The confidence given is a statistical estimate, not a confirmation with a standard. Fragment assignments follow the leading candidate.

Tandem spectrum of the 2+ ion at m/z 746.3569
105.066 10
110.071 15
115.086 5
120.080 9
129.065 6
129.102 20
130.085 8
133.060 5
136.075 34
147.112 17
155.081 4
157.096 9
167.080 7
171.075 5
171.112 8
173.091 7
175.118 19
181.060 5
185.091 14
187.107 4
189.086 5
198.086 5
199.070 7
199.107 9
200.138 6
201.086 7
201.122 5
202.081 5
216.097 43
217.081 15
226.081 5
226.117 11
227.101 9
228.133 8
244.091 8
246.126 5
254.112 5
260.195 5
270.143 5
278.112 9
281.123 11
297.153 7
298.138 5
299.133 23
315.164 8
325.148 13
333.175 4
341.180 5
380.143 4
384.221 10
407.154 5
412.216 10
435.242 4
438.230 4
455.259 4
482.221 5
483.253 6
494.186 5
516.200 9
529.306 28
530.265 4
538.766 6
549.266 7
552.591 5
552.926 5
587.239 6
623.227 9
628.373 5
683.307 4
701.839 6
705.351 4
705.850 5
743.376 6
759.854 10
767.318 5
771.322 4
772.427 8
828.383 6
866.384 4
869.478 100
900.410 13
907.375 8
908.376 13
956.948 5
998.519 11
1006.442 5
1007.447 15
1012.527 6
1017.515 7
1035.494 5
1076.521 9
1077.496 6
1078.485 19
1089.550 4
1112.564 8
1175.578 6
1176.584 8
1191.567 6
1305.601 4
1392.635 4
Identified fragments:
175.12  y1
529.31  y5
628.37  y6
772.43  y8
869.48  y9
435.24  y9^2+
998.52  y10
1112.56  y11
217.08  b2
380.14  b3
494.19  b4
623.23  b5
199.07  b2-H2O
189.09  a2
341.18  internal-PGSV
407.15  internal-YNE
438.23  internal-PGSVP
136.08  imm(Y)
ID: TDYNEPGSVPSAVR (prob. 0.99)
Bond coverage: 8 of 13; From protein: Msx2-interacting protein (SPEN, A0A671YPP0); Location: 76-89; Taxon: Sparus aurata; Residues whose order the peaks leave open: T1-D2, G7-S8, P10-V13

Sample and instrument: The origin of the sample is Sparus aurata. The sample: material: skin mucus; treatment: hypoxia. Proteins were cut into peptides with trypsin. MS used: Q Exactive.